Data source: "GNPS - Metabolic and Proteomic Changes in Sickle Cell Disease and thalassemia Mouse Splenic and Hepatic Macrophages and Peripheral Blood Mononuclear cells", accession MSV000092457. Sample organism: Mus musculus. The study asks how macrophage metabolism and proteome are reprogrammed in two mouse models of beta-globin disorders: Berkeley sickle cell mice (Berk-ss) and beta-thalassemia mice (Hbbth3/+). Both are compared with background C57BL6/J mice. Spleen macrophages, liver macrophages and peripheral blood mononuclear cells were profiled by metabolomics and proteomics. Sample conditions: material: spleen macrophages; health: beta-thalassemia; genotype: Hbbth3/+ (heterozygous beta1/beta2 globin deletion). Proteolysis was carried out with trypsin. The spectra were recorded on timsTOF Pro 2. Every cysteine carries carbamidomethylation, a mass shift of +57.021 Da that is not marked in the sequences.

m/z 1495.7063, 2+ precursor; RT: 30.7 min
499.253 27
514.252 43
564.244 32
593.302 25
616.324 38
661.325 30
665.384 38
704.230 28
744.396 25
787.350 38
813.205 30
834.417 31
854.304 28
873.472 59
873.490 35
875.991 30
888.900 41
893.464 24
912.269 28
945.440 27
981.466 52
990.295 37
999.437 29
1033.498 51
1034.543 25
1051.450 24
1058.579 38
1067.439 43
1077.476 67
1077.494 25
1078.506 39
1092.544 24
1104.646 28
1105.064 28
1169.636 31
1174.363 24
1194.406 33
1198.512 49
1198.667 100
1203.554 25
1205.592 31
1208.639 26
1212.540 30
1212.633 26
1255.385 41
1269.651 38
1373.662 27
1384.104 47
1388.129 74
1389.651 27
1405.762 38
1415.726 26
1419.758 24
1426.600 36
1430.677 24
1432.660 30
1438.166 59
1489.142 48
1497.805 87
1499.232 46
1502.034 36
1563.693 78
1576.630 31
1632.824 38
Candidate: TLGNQIFVCGPDEKEVTDENQPNTSVV - tentative, 60%
What each peak is: y6 = 616.324 | y7 = 744.396 | y11 = 1203.554 | b5 = 514.252 | b8 = 873.490 | b9 = 1033.498